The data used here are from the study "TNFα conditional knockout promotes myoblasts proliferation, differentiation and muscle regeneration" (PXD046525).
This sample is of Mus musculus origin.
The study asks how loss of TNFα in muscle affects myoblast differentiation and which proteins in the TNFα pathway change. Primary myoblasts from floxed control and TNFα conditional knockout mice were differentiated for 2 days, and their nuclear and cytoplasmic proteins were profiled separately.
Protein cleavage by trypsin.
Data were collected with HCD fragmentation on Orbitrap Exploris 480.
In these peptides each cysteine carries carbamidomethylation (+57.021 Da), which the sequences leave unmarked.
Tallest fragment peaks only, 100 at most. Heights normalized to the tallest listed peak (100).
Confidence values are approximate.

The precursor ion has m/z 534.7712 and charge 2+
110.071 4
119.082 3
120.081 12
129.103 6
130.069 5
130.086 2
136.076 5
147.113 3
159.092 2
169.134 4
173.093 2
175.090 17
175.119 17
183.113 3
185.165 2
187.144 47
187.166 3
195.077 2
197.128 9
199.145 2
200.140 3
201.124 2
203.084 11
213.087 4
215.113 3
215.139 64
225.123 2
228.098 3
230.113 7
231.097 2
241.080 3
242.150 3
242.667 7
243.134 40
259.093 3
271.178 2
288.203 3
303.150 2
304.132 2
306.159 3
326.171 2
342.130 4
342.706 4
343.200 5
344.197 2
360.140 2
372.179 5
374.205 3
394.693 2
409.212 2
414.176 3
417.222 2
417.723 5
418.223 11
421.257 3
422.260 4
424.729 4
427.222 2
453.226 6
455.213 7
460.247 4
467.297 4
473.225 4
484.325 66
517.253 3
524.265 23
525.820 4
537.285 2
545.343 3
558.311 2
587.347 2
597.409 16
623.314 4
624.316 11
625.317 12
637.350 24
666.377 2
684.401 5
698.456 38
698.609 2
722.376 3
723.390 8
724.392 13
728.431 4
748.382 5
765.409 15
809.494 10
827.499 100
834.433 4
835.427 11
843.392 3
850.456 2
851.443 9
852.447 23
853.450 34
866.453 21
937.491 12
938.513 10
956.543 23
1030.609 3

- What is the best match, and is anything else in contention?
  MATQLAFMR
ID confidence: confident

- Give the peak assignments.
  120.081 → imm F
175.090 → a2
175.119 → y1
203.084 → b2
304.132 → b3
306.159 → y2
414.176 → b4-H2O
424.729 → y7-H2O++
453.226 → y3
460.247 → y8-H2O++
524.265 → y4
637.350 → y5
748.382 → y6-NH3
765.409 → y6
866.453 → y7
937.491 → y8